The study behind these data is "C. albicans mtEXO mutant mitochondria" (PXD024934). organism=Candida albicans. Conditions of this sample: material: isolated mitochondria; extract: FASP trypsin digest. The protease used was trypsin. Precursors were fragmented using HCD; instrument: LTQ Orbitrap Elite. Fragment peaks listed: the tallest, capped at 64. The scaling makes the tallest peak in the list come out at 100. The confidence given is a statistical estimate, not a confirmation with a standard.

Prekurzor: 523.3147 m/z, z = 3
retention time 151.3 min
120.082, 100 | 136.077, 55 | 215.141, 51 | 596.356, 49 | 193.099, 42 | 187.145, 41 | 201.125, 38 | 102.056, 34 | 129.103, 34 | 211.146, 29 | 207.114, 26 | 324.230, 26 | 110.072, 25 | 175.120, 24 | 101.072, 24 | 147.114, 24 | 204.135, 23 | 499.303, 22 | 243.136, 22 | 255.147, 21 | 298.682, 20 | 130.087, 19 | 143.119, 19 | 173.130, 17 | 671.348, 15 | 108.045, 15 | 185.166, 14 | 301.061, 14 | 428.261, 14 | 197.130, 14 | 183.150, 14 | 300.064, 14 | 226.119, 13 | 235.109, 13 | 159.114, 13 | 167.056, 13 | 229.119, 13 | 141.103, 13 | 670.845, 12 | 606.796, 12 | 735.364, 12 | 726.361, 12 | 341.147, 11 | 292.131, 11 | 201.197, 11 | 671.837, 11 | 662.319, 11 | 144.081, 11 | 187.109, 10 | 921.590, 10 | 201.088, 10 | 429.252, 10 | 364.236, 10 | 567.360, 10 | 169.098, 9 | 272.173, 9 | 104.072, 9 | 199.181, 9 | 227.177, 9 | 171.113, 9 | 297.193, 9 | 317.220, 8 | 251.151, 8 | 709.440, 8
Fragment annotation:
  147.114 y1
  204.135 y2
  317.220 y3
  159.114 y3^2
  567.360 y5
  921.590 y8
  243.136 b2
  129.103 y1-H2O
  130.087 y1-NH3
  187.109 y2-NH3
  215.141 a2
  292.131 SFG internal
  364.236 LLH internal
  101.072 Imm-Q
  102.056 Imm-E
  110.072 Imm-H
  120.082 Imm-F
Putative peptide: IESFGIQLLHLIGK - 0.90
Chemical formula: C74H122N18O19 | Monoisotopic mass: 1566.9134 Da | Intensity explained: 35% | Bond coverage: 6 of 13 | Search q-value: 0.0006 | Protein: J domain-containing protein (CAALFM_C405810WA, Q5A441) | Position in protein: 255-268 | Protein's organism: Candida albicans | Neutral mass: 1566.922 Da | Order not fixed by the main ion series: I1-E2, S3-I6, Q7-L9, H10-L11